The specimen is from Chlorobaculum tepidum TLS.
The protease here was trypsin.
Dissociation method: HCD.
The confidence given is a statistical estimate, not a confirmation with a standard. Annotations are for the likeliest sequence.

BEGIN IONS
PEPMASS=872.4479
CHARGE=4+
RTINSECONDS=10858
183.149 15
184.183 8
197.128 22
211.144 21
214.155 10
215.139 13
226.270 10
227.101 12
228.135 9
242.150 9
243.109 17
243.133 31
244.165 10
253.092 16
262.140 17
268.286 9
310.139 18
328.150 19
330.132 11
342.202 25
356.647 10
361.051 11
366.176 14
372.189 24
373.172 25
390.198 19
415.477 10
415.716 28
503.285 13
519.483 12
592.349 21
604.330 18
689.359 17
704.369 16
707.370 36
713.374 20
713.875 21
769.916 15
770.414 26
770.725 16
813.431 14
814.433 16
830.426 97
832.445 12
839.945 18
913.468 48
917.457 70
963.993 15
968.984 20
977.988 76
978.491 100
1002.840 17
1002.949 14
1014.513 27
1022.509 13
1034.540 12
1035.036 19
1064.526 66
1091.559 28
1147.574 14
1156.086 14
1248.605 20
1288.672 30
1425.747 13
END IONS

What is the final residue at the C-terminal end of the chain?
K, lysine.

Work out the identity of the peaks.
262.14 (y2) | 390.20 (y3) | 503.29 (y4) | 604.33 (y5) | 830.43 (y7) | 415.72 (y7^2+) | 917.46 (y8) | 1064.53 (y9) | 243.13 (b2) | 342.20 (b3) | 592.35 (b5) | 707.37 (b6) | 1288.67 (b11) | 1425.75 (b12) | 713.37 (b12^2+) | 769.92 (b13^2+) | 813.43 (b14^2+) | 913.47 (b16^2+) | 977.99 (b17^2+) | 1034.54 (b18^2+) | 1091.56 (b19^2+) | 770.73 (b20^3+) | 372.19 (y3-H2O) | 373.17 (y3-NH3) | 1022.51 (y18-H2O^2+) | 689.36 (b6-H2O) | 704.37 (b12-H2O^2+) | 839.95 (b15-H2O^2+) | 968.98 (b17-H2O^2+) | 215.14 (a2) | 214.16 (internal QL-CO) | 227.10 (internal PE) | 228.14 (internal IN) | 242.15 (internal QL) | 243.11 (internal NQ) | 253.09 (internal HD) | 310.14 (internal PET-H2O) | 328.15 (internal PET) | 330.13 (internal AEE) | 366.18 (internal IHD) | 713.88 (b12^2+ isotope) | 770.41 (b13^2+ isotope) | 978.49 (b17^2+ isotope) | 1035.04 (b18^2+ isotope)

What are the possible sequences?
ELVIHDPEILEHISAEEINQLFSPETIQDK
Probability correct: 0.99

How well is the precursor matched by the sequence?
From the calculated m/z, 872.4464, an error of +1.7 ppm follows.